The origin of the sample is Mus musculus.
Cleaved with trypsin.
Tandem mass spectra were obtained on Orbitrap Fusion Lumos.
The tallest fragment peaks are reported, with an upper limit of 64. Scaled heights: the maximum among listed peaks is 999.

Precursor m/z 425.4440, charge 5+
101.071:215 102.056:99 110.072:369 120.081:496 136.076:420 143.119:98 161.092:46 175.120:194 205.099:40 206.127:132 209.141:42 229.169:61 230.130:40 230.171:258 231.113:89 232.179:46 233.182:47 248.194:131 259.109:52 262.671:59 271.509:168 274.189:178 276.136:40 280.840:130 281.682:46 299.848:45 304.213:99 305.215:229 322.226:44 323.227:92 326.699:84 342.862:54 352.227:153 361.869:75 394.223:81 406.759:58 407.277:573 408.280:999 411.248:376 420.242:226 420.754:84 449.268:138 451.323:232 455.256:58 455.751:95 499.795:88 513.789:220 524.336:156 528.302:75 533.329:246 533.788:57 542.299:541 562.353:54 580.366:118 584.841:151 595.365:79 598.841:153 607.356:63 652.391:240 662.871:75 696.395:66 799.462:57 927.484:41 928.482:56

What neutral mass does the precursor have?
2122.184 Da, obtained as 5 × (m/z − 1.00728).

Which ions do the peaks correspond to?
imm. Q = 101.07, imm. E = 102.06, imm. H = 110.07, imm. F = 120.08, y1 = 175.12, internal-FG = 205.10, y3 2+ = 206.13, y4 2+ = 262.67, y2 = 274.19, internal-QF = 276.14, b4 3+ = 280.84, b5 3+ = 299.85, tag ion = 305.22, y6 2+ = 326.70, b6 3+ = 342.86, b3 2+ = 352.23, b7 3+ = 361.87, y3-NH3 = 394.22, y3 = 411.25, b4 2+ = 420.75, b5 2+ = 449.27, y8-NH3 2+ = 455.75, b6 2+ = 513.79, y4 = 524.34, b7-NH3 2+ = 533.79, b7 2+ = 542.30, y5 = 595.37, b8 2+ = 598.84, y6 = 652.39, b9 2+ = 662.87, y7 = 799.46

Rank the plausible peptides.
[TMTpro]-RLEHGEGLQFGAIHVR
Estimated confidence: near certain, 99%

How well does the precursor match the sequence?
From the calculated m/z, 425.4417, an error of +5.4 ppm follows.

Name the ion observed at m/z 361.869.
m/z 361.869: b7 3+, the first 7 residues (RLEHGEG), charge 3+.